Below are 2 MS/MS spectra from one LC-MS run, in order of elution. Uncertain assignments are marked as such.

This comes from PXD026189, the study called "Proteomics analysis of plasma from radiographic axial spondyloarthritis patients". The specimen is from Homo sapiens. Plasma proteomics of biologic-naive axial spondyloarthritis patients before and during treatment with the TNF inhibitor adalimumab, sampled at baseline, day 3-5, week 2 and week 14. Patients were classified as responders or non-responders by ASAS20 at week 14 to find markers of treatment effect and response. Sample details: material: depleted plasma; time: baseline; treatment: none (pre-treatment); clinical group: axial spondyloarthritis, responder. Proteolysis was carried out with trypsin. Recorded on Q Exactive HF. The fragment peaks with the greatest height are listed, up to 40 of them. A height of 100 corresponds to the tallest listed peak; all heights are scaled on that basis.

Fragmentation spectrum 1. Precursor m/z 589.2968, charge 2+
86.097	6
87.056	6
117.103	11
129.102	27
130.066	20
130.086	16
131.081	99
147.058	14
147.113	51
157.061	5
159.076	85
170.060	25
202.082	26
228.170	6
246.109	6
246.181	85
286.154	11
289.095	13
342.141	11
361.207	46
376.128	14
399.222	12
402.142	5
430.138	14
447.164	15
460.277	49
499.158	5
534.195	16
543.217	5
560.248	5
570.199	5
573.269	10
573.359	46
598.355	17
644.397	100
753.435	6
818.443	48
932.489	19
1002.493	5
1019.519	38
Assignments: none made
Suggested sequence: unidentified
Observed mass: 1176.579 Da

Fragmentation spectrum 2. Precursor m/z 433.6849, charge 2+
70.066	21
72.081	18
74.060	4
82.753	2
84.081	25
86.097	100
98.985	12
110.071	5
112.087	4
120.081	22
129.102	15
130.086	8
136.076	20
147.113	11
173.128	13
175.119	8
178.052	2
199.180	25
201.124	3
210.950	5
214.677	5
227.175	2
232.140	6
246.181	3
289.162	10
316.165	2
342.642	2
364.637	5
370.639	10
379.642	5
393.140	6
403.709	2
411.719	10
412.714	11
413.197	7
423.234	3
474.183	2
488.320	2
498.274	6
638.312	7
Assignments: none made
Suggested sequence: not identified
Observed mass: 865.355 Da